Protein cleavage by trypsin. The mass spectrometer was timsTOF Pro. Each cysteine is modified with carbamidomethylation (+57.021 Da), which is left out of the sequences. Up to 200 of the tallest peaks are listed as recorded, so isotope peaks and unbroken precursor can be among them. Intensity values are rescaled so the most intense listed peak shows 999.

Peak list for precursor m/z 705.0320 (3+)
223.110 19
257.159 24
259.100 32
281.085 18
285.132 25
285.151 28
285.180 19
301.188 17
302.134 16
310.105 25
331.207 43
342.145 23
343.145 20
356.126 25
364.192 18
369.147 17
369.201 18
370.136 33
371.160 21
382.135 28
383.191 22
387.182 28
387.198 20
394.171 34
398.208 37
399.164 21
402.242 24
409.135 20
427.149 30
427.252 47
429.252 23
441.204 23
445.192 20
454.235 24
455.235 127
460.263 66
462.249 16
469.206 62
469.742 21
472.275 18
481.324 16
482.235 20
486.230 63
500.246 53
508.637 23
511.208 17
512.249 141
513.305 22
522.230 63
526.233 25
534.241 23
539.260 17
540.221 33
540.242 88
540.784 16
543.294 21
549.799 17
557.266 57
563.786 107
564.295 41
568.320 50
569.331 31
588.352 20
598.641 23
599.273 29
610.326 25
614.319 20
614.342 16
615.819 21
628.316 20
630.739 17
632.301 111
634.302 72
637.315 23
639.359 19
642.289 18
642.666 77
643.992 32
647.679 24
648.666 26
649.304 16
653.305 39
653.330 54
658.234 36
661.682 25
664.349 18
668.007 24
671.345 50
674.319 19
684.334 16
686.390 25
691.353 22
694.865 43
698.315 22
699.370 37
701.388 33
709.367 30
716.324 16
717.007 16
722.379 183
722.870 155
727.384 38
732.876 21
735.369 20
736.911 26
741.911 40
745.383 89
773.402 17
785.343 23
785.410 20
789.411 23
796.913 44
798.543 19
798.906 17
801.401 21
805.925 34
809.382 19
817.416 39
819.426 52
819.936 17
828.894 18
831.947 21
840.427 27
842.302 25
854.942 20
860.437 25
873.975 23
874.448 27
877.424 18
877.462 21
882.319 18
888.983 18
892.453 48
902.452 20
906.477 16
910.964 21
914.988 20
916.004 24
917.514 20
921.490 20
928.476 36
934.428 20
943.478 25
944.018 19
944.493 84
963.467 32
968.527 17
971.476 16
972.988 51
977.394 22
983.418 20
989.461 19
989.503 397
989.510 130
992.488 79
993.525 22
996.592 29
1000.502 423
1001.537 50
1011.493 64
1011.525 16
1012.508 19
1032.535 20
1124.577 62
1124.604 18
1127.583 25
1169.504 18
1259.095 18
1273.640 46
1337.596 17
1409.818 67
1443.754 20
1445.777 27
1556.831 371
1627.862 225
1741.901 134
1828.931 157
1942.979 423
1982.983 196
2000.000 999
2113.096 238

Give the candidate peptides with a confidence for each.
IGGGSNAIGLFHPFLGDEGVR, probability 99%

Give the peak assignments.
[(257.159, "y2-NH3"), (285.132, "internal FH"), (285.151, "b4"), (331.207, "y3"), (364.192, "y7-H2O²⁺"), (469.206, "b6-NH3"), (486.230, "b6"), (539.260, "b7-H2O"), (540.242, "b7-NH3"), (557.266, "b7"), (563.786, "y10²⁺"), (628.316, "y11-H2O²⁺"), (632.301, "y6"), (637.315, "y11²⁺"), (653.330, "b8-NH3"), (709.367, "b9-H2O"), (722.379, "y13²⁺"), (732.876, "b15-NH3²⁺"), (745.383, "y7"), (805.925, "y15-NH3²⁺"), (874.448, "y8-H2O"), (892.453, "y8"), (943.478, "y18²⁺"), (963.467, "y19-NH3²⁺"), (989.503, "y9"), (1000.502, "y20²⁺"), (1124.577, "b12"), (1273.640, "y11"), (1443.754, "y13"), (1556.831, "y14"), (1627.862, "y15"), (1741.901, "y16"), (1828.931, "y17"), (1942.979, "y19"), (1982.983, "y20-NH3"), (2000.000, "y20")]

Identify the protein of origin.
Tryptophan synthase beta chain (trpB, P12290), residues 243 to 263.

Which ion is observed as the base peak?
The ion at m/z 2000.000 is y20, corresponding to the last 20 residues (GGGSNAIGLFHPFLGDEGVR), charge 1+.